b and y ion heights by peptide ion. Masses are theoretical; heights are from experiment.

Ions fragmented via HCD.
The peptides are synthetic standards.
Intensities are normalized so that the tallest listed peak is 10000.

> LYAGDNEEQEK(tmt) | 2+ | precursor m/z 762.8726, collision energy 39
m=277.155;h=5400 [b(2)]
m=348.192;h=500 [b(3)]
m=376.276;h=10000 [y(1)]
m=505.318;h=8799 [y(2)]
m=633.377;h=7500 [y(3)]
m=762.419;h=6699 [y(4)]
m=891.462;h=2800 [y(5)]
m=1005.505;h=1600 [y(6)]
m=1120.532;h=900 [y(7)]
m=1177.553;h=1700 [y(8)]
m=1248.591;h=1100 [y(9)]

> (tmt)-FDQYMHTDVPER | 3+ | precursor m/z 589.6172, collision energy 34
m=175.119;h=4199 [y(1)]
m=377.239;h=400 [b(1)]
m=401.214;h=3501 [y(3)]
m=427.212;h=3501 [y(7)^2+]
m=492.266;h=4600 [b(2)]
m=492.732;h=500 [y(8)^2+]
m=500.283;h=9102 [y(4)]
m=526.247;h=2400 [b(6)^2+]
m=576.771;h=1300 [b(7)^2+]
m=615.310;h=4199 [y(5)]
m=620.324;h=9399 [b(3)]
m=634.284;h=3701 [b(8)^2+]
m=683.819;h=1300 [b(9)^2+]
m=716.357;h=8701 [y(6)]
m=783.387;h=10000 [b(4)]
m=796.866;h=500 [b(11)^2+]
m=853.416;h=5498 [y(7)]
m=914.428;h=7998 [b(5)]
m=984.457;h=1000 [y(8)]

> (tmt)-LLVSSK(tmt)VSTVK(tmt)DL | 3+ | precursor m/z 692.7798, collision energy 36
m=343.254;h=10000 [b(1)]
m=456.338;h=8635 [b(2)]
m=543.868;h=5452 [b(6)^2+]
m=555.407;h=5000 [b(3)]
m=593.402;h=4543 [b(7)^2+]
m=604.387;h=3635 [y(3)]
m=636.918;h=2726 [b(8)^2+]
m=642.439;h=1817 [b(4)]
m=674.434;h=1817 [y(8)^2+]
m=687.442;h=4543 [b(9)^2+]
m=703.455;h=1817 [y(4)]
m=717.950;h=1817 [y(9)^2+]
m=729.471;h=909 [b(5)]
m=736.976;h=2272 [b(10)^2+]
m=761.466;h=7269 [y(10)^2+]
m=804.503;h=1817 [y(5)]
m=811.000;h=7269 [y(11)^2+]
m=867.542;h=8635 [y(12)^2+]
m=891.535;h=5000 [y(6)]
m=990.603;h=2272 [y(7)]
m=1521.925;h=454 [y(10)]

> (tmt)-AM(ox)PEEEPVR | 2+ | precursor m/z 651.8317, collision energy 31
m=175.119;h=4700 [y(1)]
m=301.207;h=3374 [b(1)]
m=371.240;h=10000 [y(3)]
m=448.243;h=3252 [b(2)]
m=500.283;h=5903 [y(4)]
m=501.732;h=120 [y(8)^2+]
m=629.325;h=3494 [y(5)]
m=674.338;h=2169 [b(4)]
m=803.381;h=3494 [b(5)]
m=855.421;h=4338 [y(7)]
m=932.423;h=6748 [b(6)]
m=1002.456;h=1205 [y(8)]
m=1128.544;h=1927 [b(8)]

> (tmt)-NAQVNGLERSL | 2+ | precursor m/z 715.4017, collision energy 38
m=132.102;h=400 [y(1)]
m=219.134;h=700 [y(2)]
m=344.213;h=2000 [b(1)]
m=375.235;h=2000 [y(3)]
m=415.250;h=1000 [b(2)]
m=504.278;h=600 [y(4)]
m=543.309;h=2600 [b(3)]
m=543.799;h=500 [y(10)^2+]
m=606.338;h=1200 [b(9)^2+]
m=642.377;h=1500 [b(4)]
m=674.383;h=400 [y(6)]
m=756.420;h=900 [b(5)]
m=788.426;h=600 [y(7)]
m=813.442;h=1600 [b(6)]
m=887.495;h=400 [y(8)]
m=926.526;h=700 [b(7)]
m=1015.553;h=400 [y(9)]
m=1055.568;h=600 [b(8)]
m=1086.590;h=10000 [y(10)]

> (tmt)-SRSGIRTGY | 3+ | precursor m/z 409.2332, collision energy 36
m=182.081;h=10000 [y(1)]
m=237.155;h=5361 [b(2)^2+]
m=239.103;h=4331 [y(2)]
m=280.671;h=515 [b(3)^2+]
m=309.182;h=1753 [b(4)^2+]
m=317.202;h=2991 [b(1)]
m=340.150;h=928 [y(3)]
m=365.724;h=4331 [b(5)^2+]
m=455.249;h=1031 [y(8)^2+]
m=496.251;h=5361 [y(4)]
m=609.336;h=3813 [y(5)]
m=617.357;h=619 [b(4)]
m=666.357;h=7524 [y(6)]
m=730.441;h=1547 [b(5)]
m=753.389;h=8145 [y(7)]